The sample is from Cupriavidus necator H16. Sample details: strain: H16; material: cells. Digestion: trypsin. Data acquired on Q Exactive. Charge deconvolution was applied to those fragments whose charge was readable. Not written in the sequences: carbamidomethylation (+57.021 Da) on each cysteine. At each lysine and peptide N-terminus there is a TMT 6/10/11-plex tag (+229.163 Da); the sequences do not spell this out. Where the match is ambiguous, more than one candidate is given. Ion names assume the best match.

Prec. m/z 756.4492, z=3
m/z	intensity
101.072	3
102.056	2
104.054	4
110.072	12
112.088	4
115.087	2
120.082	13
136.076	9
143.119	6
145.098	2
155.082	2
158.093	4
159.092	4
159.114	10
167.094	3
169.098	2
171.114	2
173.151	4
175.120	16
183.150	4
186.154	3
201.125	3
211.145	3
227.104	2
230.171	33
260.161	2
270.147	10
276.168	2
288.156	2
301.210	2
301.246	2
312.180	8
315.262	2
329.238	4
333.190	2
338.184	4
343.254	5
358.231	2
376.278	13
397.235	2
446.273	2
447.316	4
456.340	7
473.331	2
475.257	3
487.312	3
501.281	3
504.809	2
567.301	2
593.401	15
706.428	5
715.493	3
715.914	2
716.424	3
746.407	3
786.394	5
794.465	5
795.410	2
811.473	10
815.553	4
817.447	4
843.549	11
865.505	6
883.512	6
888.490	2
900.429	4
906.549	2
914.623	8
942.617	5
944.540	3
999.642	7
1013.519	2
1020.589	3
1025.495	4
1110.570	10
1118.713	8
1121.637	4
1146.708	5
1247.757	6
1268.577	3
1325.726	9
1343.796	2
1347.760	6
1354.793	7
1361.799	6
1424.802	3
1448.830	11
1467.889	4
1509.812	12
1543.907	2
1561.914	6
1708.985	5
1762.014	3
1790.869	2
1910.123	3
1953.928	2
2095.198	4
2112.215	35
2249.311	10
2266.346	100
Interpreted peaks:
101.072,Imm-Q
112.088,Imm-R-NH3
120.082,Imm-F
158.093,y1-NH3
175.120,y1
230.171,whole tag
276.168,y2
333.190,y3
358.231,b1
446.273,y4
706.428,y6
715.493,b2
715.914,b9-H2O 2+
815.553,a3
843.549,b3
906.549,y8
914.623,a4
942.617,b4
999.642,b5
1020.589,y9
1118.713,a6
1121.637,y10
1146.708,b6
1247.757,b7
1325.726,y12
1343.796,b8-H2O
1361.799,b8
1424.802,y13
1448.830,b9
1543.907,b10-H2O
1561.914,b10
1708.985,b11
1910.123,y15
Best hit: QKQVGFTNSIFIIGTR - high, 99%
Molecular formula: C98[13C]8H173N25[15N]2O27 | Monoisotopic mass: 2266.3203 Da | Precursor mass error: +2.4 ppm | Explained intensity: 32% | Bonds covered: 15 of 15 | Source protein: ABC-type transporter, periplasmic component: PAAT family (H16_A0472, Q0KEE9) | Location: 118-133 | Residues the ladder does not order: none